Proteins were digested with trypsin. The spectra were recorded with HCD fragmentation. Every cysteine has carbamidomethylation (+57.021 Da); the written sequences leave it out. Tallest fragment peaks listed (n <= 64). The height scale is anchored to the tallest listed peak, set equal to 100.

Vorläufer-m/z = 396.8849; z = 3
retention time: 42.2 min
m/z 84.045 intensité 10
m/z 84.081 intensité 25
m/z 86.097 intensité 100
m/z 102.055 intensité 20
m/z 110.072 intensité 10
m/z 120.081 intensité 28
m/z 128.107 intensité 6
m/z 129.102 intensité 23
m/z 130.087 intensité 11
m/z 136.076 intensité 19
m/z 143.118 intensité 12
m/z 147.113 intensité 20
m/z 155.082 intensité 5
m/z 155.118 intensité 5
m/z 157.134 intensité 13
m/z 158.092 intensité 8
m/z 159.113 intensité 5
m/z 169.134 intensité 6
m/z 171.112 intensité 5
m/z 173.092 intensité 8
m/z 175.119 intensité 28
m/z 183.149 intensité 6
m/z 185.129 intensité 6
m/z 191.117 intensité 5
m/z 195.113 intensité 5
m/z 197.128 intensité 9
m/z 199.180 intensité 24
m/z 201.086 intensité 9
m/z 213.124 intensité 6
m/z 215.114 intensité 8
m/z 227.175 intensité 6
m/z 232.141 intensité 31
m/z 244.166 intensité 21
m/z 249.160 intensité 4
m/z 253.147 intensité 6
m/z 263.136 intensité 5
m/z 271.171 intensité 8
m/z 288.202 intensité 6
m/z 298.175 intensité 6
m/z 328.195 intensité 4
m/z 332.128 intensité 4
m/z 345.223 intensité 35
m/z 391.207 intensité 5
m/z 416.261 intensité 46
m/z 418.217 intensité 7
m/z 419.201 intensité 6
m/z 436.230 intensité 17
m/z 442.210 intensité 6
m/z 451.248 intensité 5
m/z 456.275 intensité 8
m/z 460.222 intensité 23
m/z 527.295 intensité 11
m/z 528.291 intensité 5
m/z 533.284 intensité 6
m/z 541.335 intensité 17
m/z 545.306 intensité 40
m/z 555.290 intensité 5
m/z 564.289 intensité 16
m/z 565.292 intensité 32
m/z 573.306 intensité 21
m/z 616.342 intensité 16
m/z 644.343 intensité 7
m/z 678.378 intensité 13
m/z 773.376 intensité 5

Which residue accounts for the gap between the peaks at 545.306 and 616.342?
The residue matching the gap of 71.036 is alanine (A), residue mass 71.037.

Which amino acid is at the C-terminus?
R (arginine).

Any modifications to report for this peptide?
No modification to report.

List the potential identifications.
KAMEIAEALGR
Certainty: almost certain

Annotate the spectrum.
m/z 175.119: y(1)
m/z 232.141: y(2)
m/z 345.223: y(3)
m/z 416.261: y(4)
m/z 545.306: y(5)
m/z 616.342: y(6)
m/z 460.222: b(4)
m/z 573.306: b(5)
m/z 644.343: b(6)
m/z 158.092: y(1)-NH3
m/z 215.114: y(2)-NH3
m/z 328.195: y(3)-NH3
m/z 527.295: y(5)-H2O
m/z 442.210: b(4)-H2O
m/z 555.290: b(5)-H2O
m/z 391.207: precursor-NH3^3
m/z 143.118: LG-CO internal
m/z 157.134: IA-CO internal
m/z 171.112: LG internal
m/z 173.092: AE-CO internal
m/z 185.129: IA internal
m/z 201.086: AE internal
m/z 332.128: AME internal
m/z 84.045: imm. E-H2O
m/z 84.081: imm. K-NH3
m/z 86.097: imm. L/I
m/z 102.055: imm. E

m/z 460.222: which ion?
At m/z 460.222: b(4), corresponding to the first 4 residues (KAME), charge 1+.

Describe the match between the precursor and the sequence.
Expected m/z 396.8850; deviation -0.3 ppm.

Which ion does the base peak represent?
m/z 86.097 is assigned as imm. L/I, that is, the immonium ion of leucine or isoleucine.